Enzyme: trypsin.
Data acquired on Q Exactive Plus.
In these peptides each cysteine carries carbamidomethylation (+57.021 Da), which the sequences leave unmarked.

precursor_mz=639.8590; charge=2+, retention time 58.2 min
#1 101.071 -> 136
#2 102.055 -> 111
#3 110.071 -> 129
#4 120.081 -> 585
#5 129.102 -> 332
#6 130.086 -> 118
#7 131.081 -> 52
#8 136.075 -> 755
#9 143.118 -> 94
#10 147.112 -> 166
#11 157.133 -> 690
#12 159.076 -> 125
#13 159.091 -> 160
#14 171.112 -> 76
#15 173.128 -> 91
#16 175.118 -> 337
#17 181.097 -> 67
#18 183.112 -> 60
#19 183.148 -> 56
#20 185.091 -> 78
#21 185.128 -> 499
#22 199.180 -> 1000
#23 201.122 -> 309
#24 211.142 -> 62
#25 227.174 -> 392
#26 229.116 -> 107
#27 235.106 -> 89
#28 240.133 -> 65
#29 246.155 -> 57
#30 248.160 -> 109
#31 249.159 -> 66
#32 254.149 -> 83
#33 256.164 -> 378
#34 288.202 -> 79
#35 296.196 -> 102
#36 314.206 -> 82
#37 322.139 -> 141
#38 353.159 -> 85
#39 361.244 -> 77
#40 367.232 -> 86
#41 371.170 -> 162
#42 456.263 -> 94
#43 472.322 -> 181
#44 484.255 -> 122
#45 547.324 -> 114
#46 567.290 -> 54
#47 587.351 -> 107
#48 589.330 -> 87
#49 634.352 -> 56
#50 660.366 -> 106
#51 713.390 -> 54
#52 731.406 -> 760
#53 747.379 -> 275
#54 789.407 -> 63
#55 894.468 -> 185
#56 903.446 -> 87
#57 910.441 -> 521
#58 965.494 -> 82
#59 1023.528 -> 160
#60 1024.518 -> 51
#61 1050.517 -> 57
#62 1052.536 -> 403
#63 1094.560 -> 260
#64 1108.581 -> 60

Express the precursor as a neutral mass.
Subtract 1.00728 from the m/z and multiply the result by 2: 1277.703 Da.

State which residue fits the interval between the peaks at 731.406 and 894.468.
Peak-to-peak difference 163.062; matches tyrosine (Y), residue mass 163.063.

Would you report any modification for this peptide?
No, none.

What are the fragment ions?
147.112 = y1 +K | 248.160 = y2 +T | 361.244 = y3 +L | 547.324 = y4 +W | 634.352 = y5 +S | 731.406 = y6 +P | 894.468 = y7 +Y | 1052.536 = y9 +SA | 227.174 = b2 +LL | 314.206 = b3 +S | 129.102 = y1-H2O | 130.086 = y1-NH3 | 713.390 = y6-H2O | 296.196 = b3-H2O | 367.232 = b4-H2O | 199.180 = a2 | 322.139 = internal SAY | 353.159 = internal PSW-H2O | 371.170 = internal PSW | 484.255 = internal PSWL | 136.075 = imm(Y) | 159.091 = imm(W)

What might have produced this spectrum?
1) LLSAYPSWLTK (firm, 99%)

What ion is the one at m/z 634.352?
The identity of the m/z 634.352 peak is y5: the last 5 residues (SWLTK), charge 1+.